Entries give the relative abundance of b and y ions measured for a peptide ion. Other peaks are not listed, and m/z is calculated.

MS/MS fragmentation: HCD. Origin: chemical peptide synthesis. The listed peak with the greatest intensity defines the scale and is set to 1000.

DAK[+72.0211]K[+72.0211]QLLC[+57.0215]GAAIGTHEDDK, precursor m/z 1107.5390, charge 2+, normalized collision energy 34
387.187 / 1000 [b3]
801.337 / 494 [y7]
587.304 / 288 [b4]
914.421 / 261 [y8]
643.268 / 252 [y5]
1113.517 / 235 [y11]
744.316 / 221 [y6]
262.140 / 156 [y2]
715.362 / 135 [b5]
828.446 / 130 [b6]
985.458 / 130 [y9]
506.209 / 128 [y4]
1056.496 / 127 [y10]
147.113 / 120 [y1]

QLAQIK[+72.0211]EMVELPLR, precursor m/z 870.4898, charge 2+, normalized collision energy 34
1186.650 / 1000 [y9]
986.534 / 619 [y8]
1299.734 / 509 [y10]
1498.830 / 433 [y12]
313.187 / 397 [b3]
385.256 / 379 [y3]
857.491 / 321 [y7]
498.340 / 316 [y4]
1427.793 / 277 [y11]
627.382 / 220 [y5]
242.150 / 217 [b2]
175.119 / 198 [y1]
726.451 / 168 [y6]
441.246 / 135 [b4]
288.203 / 31 [y2]
554.330 / 26 [b5]
593.829 / 17 [y9++]

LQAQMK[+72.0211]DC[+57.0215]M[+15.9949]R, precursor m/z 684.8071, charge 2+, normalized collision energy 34
242.150 / 1000 [b2]
313.187 / 302 [b3]
175.119 / 136 [y1]
322.154 / 44 [y2]
441.246 / 44 [b4]
572.286 / 23 [b5]
772.402 / 12 [b6]

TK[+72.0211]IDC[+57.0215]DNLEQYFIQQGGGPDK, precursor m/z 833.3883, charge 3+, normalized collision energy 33
1046.526 / 1000 [y10]
899.458 / 839 [y9]
530.257 / 756 [y6]
302.171 / 699 [b2]
1209.590 / 643 [y11]
786.374 / 633 [y8]
658.315 / 420 [y7]
416.214 / 341 [y4]
415.255 / 333 [b3]
359.193 / 289 [y3]
473.235 / 263 [y5]
1337.648 / 258 [y12]
147.113 / 225 [y1]
1466.691 / 113 [y13]
262.140 / 64 [y2]
605.299 / 36 [y11++]